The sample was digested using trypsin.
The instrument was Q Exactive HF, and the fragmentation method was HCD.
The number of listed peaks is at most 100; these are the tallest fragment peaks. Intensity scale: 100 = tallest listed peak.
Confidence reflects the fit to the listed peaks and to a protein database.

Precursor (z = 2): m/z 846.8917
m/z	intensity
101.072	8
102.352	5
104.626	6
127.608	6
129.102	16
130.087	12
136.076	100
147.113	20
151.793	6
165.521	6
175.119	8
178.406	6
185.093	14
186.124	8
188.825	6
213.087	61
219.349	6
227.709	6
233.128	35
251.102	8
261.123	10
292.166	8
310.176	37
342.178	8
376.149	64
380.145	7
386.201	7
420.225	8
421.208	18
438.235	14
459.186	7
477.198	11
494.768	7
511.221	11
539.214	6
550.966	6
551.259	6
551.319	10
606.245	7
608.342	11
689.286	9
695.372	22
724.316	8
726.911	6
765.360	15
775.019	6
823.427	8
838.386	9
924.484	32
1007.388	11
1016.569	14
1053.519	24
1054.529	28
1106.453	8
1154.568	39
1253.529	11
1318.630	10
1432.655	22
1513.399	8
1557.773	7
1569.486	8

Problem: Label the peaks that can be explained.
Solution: 101.072 imm Q, 129.102 y1-H2O, 130.087 y1-NH3, 136.076 imm Y, 147.113 y1, 185.093 int(PD-CO), 213.087 int(PD), 233.128 a2, 261.123 b2, 292.166 y2-H2O, 310.176 y2, 376.149 b3, 380.145 int(DYT), 386.201 int(QSGL), 420.225 y3-H2O, 421.208 y3-NH3, 438.235 y3, 477.198 int(PDYT), 511.221 a4, 539.214 b4, 551.319 y4, 608.342 y5, 695.372 y6, 765.360 y13(2+), 823.427 y7, 924.484 y8, 1053.519 y9, 1054.529 y9 13C, 1154.568 y10, 1432.655 y12

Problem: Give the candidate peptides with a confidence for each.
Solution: {"YPDYTETQSGLQYK": "99%"}